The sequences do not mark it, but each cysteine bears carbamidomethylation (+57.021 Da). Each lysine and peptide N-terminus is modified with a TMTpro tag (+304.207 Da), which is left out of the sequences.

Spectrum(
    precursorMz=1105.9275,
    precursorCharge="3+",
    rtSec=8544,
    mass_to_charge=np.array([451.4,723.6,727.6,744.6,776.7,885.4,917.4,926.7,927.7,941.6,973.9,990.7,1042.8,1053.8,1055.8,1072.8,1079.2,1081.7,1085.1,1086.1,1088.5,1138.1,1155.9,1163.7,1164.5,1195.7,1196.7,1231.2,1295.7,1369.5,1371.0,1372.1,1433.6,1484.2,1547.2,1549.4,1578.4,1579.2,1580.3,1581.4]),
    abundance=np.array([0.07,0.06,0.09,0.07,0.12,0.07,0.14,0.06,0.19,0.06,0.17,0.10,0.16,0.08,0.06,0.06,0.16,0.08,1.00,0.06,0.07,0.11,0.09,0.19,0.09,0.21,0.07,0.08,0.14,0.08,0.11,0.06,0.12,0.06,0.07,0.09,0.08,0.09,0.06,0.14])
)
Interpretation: M[Oxidation]FFEDEKPALLSQIDAEFEK [0.90]
Calculated mass: 3314.7566 Da
Precursor mass error: +1.2 ppm
Matched intensity: 37%
Backbone bonds with an ion: 8 of 19
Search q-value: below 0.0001
Protein: Cytoskeleton-associated protein 5 (CKAP5, Q14008)
Observed mass: 3314.761 Da
Residues the ladder does not order: M1-D5, E6-L10, S12-Q13, A16-E17, F18-E19
Peak identities: 451.4 = y1 | 727.6 = y3 | 917.4 = b10^2 | 927.7 = y5 | 973.9 = b11^2 | 990.7 = b5 | 1042.8 = y6 | 1138.1 = b14^2 | 1155.9 = y7 | 1163.7 = y15^2 | 1295.7 = b17^2 | 1371.0 = y9 | 1372.1 = y9 13C | 1433.6 = b19^2 | 1484.2 = y10

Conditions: Sampled organism(s): Homo sapiens. Experimental condition: strain: Ramos; material: cells. Enzyme: trypsin. The fragmentation method was CID. Fragment m/z values are accurate only to about 0.5.